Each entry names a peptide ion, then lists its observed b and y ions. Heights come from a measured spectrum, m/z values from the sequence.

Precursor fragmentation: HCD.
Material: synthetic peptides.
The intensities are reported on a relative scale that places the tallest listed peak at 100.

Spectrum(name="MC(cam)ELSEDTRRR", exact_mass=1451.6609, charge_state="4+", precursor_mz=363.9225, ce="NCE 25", mz=[175.119,196.794,235.137,292.078,294.688,307.162,331.220,344.856,352.202,421.121,441.214,460.239,516.781,534.205,581.302], intensity=[73,53,7,20,60,16,3,8,26,29,53,100,86,5,26], assignment=["y1+","y4+++","y5+++","b2+","y4++","y7+++","y2+","y8+++","y5++","b3+","y10+++","y7++","y8++","b4+","y9++"])

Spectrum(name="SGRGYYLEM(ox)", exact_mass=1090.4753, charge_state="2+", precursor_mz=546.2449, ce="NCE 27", mz=[166.053,295.096,301.162,342.659,358.183,399.201,408.180,463.722,521.247,571.243,684.310,797.394,926.437], intensity=[85,24,2,1,1,2,9,3,10,3,37,92,100], assignment=["y1+","y2+","b3+","b6++","b4+","b7++","y3+","b8++","b5+","y4+","b6+","b7+","b8+"])

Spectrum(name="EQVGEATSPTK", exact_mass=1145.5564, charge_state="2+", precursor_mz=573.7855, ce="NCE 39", mz=[147.113,248.160,258.108,345.213,432.245,533.293,604.330,733.373,790.394,889.463], intensity=[26,19,58,100,45,24,46,15,87,55], assignment=["y1+","y2+","b2+","y3+","y4+","y5+","y6+","y7+","y8+","y9+"])